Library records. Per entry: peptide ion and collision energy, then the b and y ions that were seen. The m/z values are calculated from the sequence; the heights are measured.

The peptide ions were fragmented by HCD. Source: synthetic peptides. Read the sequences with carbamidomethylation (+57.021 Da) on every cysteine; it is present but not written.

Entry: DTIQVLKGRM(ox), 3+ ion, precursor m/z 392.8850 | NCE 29
```
	166.0532 | 26 "y(1)"
	190.0916 | 3 "y(3)++"
	217.0819 | 24 "b(2)"
	254.1390 | 8 "y(4)++"
	310.6811 | 8 "y(5)++"
	360.2153 | 21 "y(6)++"
	379.1758 | 27 "y(3)"
	424.2446 | 64 "y(7)++"
	480.7866 | 100 "y(8)++"
	507.2708 | 26 "y(4)"
	531.3104 | 10 "y(9)++"
	620.3549 | 28 "y(5)"
	719.4233 | 26 "y(6)"
	847.4818 | 6 "y(7)"
```

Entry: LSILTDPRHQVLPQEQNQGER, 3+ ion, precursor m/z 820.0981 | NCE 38
```
	175.1190 | 10 "y(1)"
	201.1234 | 26 "b(2)"
	304.1616 | 1 "y(2)"
	314.2074 | 4 "b(3)"
	361.1830 | 1 "y(3)"
	427.2915 | 1 "b(4)"
	543.2521 | 7 "y(9)++"
	581.3224 | 8 "b(10)++"
	603.2845 | 3 "y(5)"
	630.8566 | 1 "b(11)++"
	643.3661 | 6 "b(6)"
	781.8871 | 2 "y(13)++"
	860.3857 | 9 "y(7)"
	908.4641 | 100 "y(15)++"
	988.4443 | 5 "y(8)"
	1033.5789 | 1 "b(9)"
	1073.0435 | 1 "y(18)++"
	1085.4971 | 42 "y(9)"
	1198.5811 | 6 "y(10)"
	1260.7059 | 1 "b(11)"
	1297.6495 | 2 "y(11)"
	1562.7670 | 1 "y(13)"
```

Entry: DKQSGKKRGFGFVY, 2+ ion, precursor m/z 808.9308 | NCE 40
```
	182.0812 | 57 "y(1)"
	244.1292 | 73 "b(2)"
	281.1496 | 20 "y(2)"
	372.1878 | 55 "b(3)"
	459.2198 | 6 "b(4)"
	579.8246 | 7 "y(10)++"
	623.3406 | 6 "y(11)++"
	668.8597 | 14 "b(12)++"
	718.3939 | 8 "b(13)++"
	751.4174 | 6 "y(13)++"
	845.4304 | 22 "y(7)"
	973.5254 | 26 "y(8)"
	1101.6204 | 13 "y(9)"
	1158.6418 | 56 "y(10)"
	1245.6738 | 100 "y(11)"
	1373.7324 | 27 "y(12)"
```

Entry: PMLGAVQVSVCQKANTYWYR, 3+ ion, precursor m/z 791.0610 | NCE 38
```
	175.1190 | 100 "y(1)"
	229.1005 | 65 "b(2)"
	338.1823 | 12 "y(2)"
	342.1846 | 12 "b(3)"
	399.2061 | 7 "b(4)"
	470.2432 | 24 "b(5)"
	569.3116 | 7 "b(6)"
	788.3723 | 28 "y(12)++"
	788.3726 | 28 "y(5)"
	902.4155 | 39 "y(6)"
	973.4526 | 66 "y(7)"
	1101.5476 | 26 "y(8)"
	1229.6062 | 9 "y(9)"
	1389.6368 | 25 "y(10)"
	1575.7373 | 21 "y(12)"
```

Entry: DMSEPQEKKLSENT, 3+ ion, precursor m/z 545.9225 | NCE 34
```
	120.0655 | 13 "y(1)"
	234.1084 | 7 "y(2)"
	247.0747 | 16 "b(2)"
	334.1067 | 3 "b(3)"
	363.1510 | 1 "y(3)"
	450.1831 | 1 "y(4)"
	538.7828 | 4 "y(9)++"
	563.2672 | 1 "y(5)"
	587.3091 | 100 "y(10)++"
	651.8304 | 3 "y(11)++"
	691.3621 | 4 "y(6)"
	695.3464 | 37 "y(12)++"
	701.8296 | 1 "b(12)++"
	760.8667 | 1 "y(13)++"
	819.4570 | 5 "y(7)"
	948.4996 | 6 "y(8)"
	1076.5582 | 1 "y(9)"
	1173.6110 | 6 "y(10)"
```

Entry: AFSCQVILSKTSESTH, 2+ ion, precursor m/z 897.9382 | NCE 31
```
	156.0768 | 100 "y(1)"
	219.1128 | 32 "b(2)"
	257.1244 | 20 "y(2)"
	306.1448 | 17 "b(3)"
	344.1565 | 25 "y(3)"
	466.1755 | 8 "b(4)"
	473.1991 | 13 "y(4)"
	560.2311 | 23 "y(5)"
	594.2341 | 20 "b(5)"
	661.2787 | 41 "y(6)"
	693.3025 | 36 "b(6)"
	745.3694 | 11 "y(13)++"
	788.8854 | 22 "y(14)++"
	789.3737 | 49 "y(7)"
	806.3865 | 16 "b(7)"
	862.4196 | 5 "y(15)++"
	876.4058 | 80 "y(8)"
	919.4706 | 8 "b(8)"
	989.4898 | 83 "y(9)"
	1102.5739 | 72 "y(10)"
	1201.6423 | 32 "y(11)"
	1329.7009 | 14 "y(12)"
```

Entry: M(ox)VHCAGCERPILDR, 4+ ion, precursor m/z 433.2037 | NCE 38
```
	175.1190 | 100 "y(1)"
	202.1186 | 1 "y(3)++"
	272.6040 | 2 "b(4)++"
	290.1459 | 15 "y(2)"
	307.1870 | 6 "y(5)++"
	384.1700 | 4 "b(3)"
	385.2376 | 17 "y(6)++"
	403.2299 | 22 "y(3)"
	449.7589 | 28 "y(7)++"
	495.2346 | 4 "y(12)+++"
	516.3140 | 7 "y(4)"
	529.7742 | 31 "y(8)++"
	544.2006 | 3 "b(4)"
	558.2849 | 77 "y(9)++"
	593.8035 | 23 "y(10)++"
	613.3668 | 50 "y(5)"
	673.8188 | 19 "y(11)++"
```